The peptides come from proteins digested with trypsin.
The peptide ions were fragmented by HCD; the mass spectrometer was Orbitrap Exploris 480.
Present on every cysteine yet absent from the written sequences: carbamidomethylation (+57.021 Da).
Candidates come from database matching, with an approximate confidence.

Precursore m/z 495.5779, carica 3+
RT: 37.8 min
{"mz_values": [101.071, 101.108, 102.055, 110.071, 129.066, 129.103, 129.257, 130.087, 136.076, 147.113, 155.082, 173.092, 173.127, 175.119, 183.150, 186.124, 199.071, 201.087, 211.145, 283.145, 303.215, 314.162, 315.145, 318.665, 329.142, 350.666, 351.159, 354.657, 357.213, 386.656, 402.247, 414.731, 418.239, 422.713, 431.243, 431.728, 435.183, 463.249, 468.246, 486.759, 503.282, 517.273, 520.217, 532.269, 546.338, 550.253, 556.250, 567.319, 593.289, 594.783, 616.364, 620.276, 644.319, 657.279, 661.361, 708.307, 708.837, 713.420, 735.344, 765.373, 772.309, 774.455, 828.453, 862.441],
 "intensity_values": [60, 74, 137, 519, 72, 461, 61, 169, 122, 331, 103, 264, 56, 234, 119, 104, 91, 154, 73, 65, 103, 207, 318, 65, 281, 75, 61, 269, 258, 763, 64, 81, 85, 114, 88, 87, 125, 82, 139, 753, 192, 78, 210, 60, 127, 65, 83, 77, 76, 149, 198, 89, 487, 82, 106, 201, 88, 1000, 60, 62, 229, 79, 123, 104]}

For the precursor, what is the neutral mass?
1483.712 Da, obtained as 3 × (m/z − 1.00728).

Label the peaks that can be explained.
* 147.113 = y1 +K
* 503.282 = y4 +EQV
* 616.364 = y5 +I
* 713.420 = y6 +P
* 357.213 = y6(2+)
* 828.453 = y7 +D
* 414.731 = y7(2+)
* 520.217 = b4
* 657.279 = b5 +H
* 329.142 = b5(2+)
* 772.309 = b6 +D
* 386.656 = b6(2+)
* 435.183 = b7(2+) +P
* 556.250 = b9(2+) +IE
* 620.276 = b10(2+) +Q
* 129.103 = y1-18
* 130.087 = y1-17
* 708.307 = b6-64
* 183.150 = int PI-28
* 211.145 = int PI
* 468.246 = int PIEQ
* 101.071 = Q immonium
* 101.108 = K immonium
* 102.055 = E immonium
* 110.071 = H immonium

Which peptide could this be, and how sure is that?
M[Oxidation]RSEHDPIEQVK - near certain

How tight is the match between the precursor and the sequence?
By calculation the m/z is 495.5769, which means an error of +2.0 ppm.